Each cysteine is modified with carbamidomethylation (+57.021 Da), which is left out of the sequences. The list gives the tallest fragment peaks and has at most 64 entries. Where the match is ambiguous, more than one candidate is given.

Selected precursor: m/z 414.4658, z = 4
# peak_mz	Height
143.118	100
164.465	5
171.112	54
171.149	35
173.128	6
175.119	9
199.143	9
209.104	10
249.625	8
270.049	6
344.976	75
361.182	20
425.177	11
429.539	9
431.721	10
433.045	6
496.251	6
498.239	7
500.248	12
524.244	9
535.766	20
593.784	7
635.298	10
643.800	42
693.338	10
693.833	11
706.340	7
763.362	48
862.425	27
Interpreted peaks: 175.119 (y1), 361.182 (y3), 498.239 (y4), 249.625 (y4²⁺), 635.298 (y5), 706.340 (y6), 763.362 (y7), 862.425 (y8), 431.721 (y8²⁺), 500.248 (y9²⁺), 535.766 (y10²⁺), 643.800 (y12²⁺), 429.539 (y12³⁺), 693.338 (y13²⁺), 171.112 (b2), 143.118 (a2), 171.149 (int(VV-CO)), 199.143 (int(VV)), 209.104 (int(AH)), 425.177 (int(TDAH)), 693.833 (y13²⁺+i)
Top hit: VAVVTDAHVGAHHGER, probability 0.99
Modifications: none
Error: +0.3 ppm
Explained intensity: 80%
Cleavages seen: 12 of 15
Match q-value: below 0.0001
Taxon: Caulobacter vibrioides
Neutral mass: 1653.834 Da
Stretches of unproven order: V1-A2, T5-D6, G14-E15

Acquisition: Species: Caulobacter vibrioides. The digestion used trypsin. Note that the data were acquired on Q Exactive Plus with HCD fragmentation.